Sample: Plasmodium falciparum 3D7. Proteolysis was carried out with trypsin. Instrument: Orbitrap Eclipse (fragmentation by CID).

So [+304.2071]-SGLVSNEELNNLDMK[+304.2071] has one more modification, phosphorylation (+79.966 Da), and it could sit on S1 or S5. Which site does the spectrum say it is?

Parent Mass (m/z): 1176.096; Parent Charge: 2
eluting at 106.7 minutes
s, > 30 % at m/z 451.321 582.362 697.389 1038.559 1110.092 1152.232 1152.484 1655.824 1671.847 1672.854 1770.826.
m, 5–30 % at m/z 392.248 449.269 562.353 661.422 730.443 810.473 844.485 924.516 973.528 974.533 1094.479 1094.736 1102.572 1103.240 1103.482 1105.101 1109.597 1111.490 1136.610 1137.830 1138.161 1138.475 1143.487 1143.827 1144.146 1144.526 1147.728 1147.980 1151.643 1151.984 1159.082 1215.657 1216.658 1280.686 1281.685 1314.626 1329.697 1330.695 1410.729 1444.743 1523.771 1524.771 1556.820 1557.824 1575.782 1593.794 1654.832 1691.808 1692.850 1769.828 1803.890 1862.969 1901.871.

Evidence: b2 at 449.269, b3 at 562.353 and b4 at 661.422. Fits S5. Does not fit S1. The site is S5, and the peptide is written [+304.2071]-SGLVS[+79.9663]NEELNNLDMK[+304.2071].

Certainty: 99%
Labelled peaks: y2 = 582.36; y1 = 451.32; y3 = 697.39; b13-H3PO4 = 1671.85; y6 = 1038.56; b4 = 661.42; b3 = 562.35; b8-H3PO4 = 1102.57; y7 = 1151.64; y5 = 924.52; b9-H3PO4 isotope = 1216.66; y4 = 810.47; b7-H3PO4 isotope = 974.53; b7-H3PO4 = 973.53; b5-H3PO4 = 730.44; b10-H3PO4 isotope = 1330.70; b9-H3PO4 = 1215.66; b10-H3PO4 = 1329.70; y8 = 1280.69; b2 = 449.27; b12-H3PO4 = 1556.82; b13 = 1769.83; b6-H3PO4 = 844.49; b1 = 392.25; y10 = 1523.77